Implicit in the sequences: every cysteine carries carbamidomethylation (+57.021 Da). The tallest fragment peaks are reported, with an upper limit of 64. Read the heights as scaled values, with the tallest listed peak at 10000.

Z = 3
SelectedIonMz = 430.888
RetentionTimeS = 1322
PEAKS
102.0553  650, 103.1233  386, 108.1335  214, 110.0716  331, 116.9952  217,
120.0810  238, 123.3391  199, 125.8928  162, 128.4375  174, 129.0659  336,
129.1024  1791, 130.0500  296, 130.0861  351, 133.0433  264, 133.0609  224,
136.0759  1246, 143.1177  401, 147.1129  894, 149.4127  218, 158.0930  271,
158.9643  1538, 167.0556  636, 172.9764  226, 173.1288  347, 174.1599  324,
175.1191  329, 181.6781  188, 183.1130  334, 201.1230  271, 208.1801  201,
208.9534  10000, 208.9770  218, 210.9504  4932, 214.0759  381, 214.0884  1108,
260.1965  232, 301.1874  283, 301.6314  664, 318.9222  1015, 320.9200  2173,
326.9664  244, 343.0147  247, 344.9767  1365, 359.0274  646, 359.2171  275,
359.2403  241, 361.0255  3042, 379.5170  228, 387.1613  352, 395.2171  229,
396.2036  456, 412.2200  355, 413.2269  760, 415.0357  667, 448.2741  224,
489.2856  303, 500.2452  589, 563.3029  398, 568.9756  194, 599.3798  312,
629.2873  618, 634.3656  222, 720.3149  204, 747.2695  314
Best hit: DRDLEVDSTLK (confidence 90%)
Modified residues: none | Elemental formula: C53H91N15O22 | Monoisotopic mass: 1289.6463 Da | Share of listed intensity explained: 13% | Bond coverage: 7 of 10 | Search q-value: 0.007 | Observed mass: 1289.642 Da
Fragment assignments: y1-H2O+ (129.1024), y1+ (147.1129), imm(E) (102.0553), b5+ (629.2873), b4+ (500.2452), y5+ (563.3029), b3+ (387.1613), y1-NH3+ (130.0861), y2+ (260.1965), y4+ (448.2741)

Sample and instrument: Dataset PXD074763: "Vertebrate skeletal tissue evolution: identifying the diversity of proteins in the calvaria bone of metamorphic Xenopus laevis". Material from Xenopus laevis was analysed. The digestion used trypsin. Spectra from Q Exactive HF-X, fragmentation method HCD.